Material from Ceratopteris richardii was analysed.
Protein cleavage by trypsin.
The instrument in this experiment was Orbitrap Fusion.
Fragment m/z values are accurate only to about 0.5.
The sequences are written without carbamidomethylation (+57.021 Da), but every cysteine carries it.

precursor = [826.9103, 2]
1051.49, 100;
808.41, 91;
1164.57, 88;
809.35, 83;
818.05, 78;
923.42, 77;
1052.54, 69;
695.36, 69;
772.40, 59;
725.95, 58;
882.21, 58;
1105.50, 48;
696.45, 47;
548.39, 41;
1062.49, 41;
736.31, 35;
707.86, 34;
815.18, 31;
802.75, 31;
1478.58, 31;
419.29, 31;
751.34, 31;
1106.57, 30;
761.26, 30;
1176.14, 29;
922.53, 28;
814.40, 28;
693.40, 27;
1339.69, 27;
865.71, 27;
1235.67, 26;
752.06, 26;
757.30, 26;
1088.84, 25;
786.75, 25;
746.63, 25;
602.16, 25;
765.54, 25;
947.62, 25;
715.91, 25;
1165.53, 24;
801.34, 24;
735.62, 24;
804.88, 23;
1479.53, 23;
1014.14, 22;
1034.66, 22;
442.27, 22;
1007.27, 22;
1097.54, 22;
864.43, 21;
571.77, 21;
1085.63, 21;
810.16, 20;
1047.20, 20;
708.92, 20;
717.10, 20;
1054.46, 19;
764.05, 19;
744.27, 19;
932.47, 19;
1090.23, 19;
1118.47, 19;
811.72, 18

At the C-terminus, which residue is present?
R, that is, arginine.

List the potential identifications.
* AMASQIQDLFELMR | 99%

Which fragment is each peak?
419.29 = y3; 548.39 = y4; 602.16 = b6; 695.36 = y5; 725.95 = y12 2+; 808.41 = y6; 818.05 = prec-H2O 2+; 923.42 = y7; 1051.49 = y8; 1052.54 = y8 isotope; 1105.50 = b10; 1106.57 = b10 isotope; 1164.57 = y9; 1165.53 = y9 isotope; 1478.58 = b13; 1479.53 = b13 isotope

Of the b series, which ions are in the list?
b6, b10 and b13.

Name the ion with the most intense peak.
The peak at m/z 1051.49 belongs to y8, i.e. the last 8 residues (QDLFELMR), charge 1+.

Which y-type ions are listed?
y3, y4, y5, y6, y7, y8, y9 and y12.

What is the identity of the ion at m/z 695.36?
The ion y5 accounts for m/z 695.36: the last 5 residues (FELMR), charge 1+.